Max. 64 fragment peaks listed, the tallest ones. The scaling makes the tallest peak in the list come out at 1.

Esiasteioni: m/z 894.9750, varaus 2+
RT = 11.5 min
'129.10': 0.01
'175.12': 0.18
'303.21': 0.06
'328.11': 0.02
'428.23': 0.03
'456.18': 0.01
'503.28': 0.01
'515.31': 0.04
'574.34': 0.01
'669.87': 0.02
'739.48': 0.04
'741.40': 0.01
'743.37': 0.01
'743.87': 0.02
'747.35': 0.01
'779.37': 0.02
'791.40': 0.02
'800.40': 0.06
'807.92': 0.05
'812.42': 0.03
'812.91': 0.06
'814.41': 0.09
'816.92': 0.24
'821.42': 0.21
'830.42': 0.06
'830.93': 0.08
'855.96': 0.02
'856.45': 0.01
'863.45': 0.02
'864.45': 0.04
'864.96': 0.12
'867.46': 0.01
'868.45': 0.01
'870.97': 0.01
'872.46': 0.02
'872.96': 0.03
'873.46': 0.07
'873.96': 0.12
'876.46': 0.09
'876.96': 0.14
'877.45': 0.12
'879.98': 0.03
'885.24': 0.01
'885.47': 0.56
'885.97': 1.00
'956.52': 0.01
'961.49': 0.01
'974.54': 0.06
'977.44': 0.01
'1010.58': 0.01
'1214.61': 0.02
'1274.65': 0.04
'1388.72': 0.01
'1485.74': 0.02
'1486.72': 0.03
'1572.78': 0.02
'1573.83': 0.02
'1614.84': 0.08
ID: HALEQAERLPEPSRR (very likely)
Modified residues: none
Molecular formula: C75H125N27O24
Monoisotopic mass: 1787.9391 Da
Mass error: -2.0 ppm
Cleavages seen: 5 of 14
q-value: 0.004
Protein: SufBD protein (Amuc_0489, B2UNV7)
Position in protein: 25-39
Species: Akkermansia muciniphila
Precursor neutral mass: 1787.935 Da
Peaks accounted for: y1 = 175.12 | y4 = 515.31 | y11++ = 669.87 | y6 = 741.40 | b7 = 779.37 | b14++ = 807.92 | p-H2O++ = 885.97 | y8 = 1010.58 | b11 = 1274.65 | b14 = 1614.84

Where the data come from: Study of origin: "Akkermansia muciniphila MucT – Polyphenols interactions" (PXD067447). The sample material stems from Akkermansia muciniphila ATCC BAA-835. Cell pellets lysed by sonication in Tris buffer, proteins reduced, alkylated and trypsin digested; peptides analysed by nanoLC-MS/MS on an nLC1000 with an Orbitrap Exploris 480. The sample: strain: MucT (ATCC BAA-835); material: cells; medium: basal medium; treatment: vehicle control; time: 21 h. The digest was prepared with trypsin. The spectra come from Orbitrap Exploris 480, and fragmentation was by HCD.